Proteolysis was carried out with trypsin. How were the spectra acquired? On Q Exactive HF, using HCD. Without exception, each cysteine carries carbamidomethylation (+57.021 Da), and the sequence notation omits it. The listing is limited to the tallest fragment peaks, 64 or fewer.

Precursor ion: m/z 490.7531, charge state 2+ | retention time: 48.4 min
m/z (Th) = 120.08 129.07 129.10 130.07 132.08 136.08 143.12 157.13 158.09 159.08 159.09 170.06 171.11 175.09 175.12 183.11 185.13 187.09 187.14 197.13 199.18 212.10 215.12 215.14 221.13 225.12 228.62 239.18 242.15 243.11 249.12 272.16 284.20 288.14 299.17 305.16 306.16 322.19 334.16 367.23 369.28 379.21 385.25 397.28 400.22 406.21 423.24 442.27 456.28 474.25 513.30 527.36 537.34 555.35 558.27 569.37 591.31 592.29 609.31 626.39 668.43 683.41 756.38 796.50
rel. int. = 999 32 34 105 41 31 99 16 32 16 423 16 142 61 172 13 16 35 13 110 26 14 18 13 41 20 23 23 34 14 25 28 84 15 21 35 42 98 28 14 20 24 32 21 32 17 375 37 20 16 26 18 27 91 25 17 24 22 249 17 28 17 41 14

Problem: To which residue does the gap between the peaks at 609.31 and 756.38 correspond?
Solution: Taking the difference yields 147.07, in agreement with phenylalanine (F), residue mass 147.07.

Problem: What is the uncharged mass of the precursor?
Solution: Neutral mass: 979.492 Da; formula: (m/z − 1.00728) × 2.

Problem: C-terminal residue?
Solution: R, that is, arginine.

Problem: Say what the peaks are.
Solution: y1 at 175.12; y2 at 322.19; y3 at 423.24; y4 at 609.31; y4 2+ at 305.16; y5 at 756.38; b2 at 225.12; b4 at 558.27; y1-NH3 at 158.09; y3-NH3 at 406.21; y4-H2O at 591.31; y4-NH3 at 592.29; a2 at 197.13; int. TF-CO at 221.13; int. TF at 249.12; int. WT at 288.14; int. FW-CO at 306.16; int. FW at 334.16; immonium F at 120.08; immonium W at 159.09

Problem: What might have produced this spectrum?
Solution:
  (-17.03)-QLFWTFR | 0.99

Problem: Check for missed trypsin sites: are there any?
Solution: Zero.

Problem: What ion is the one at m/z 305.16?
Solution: What appears at m/z 305.16 is y4 2+, namely the last 4 residues (WTFR), charge 2+.

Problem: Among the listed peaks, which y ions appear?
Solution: y1, y2, y3, y4 and y5.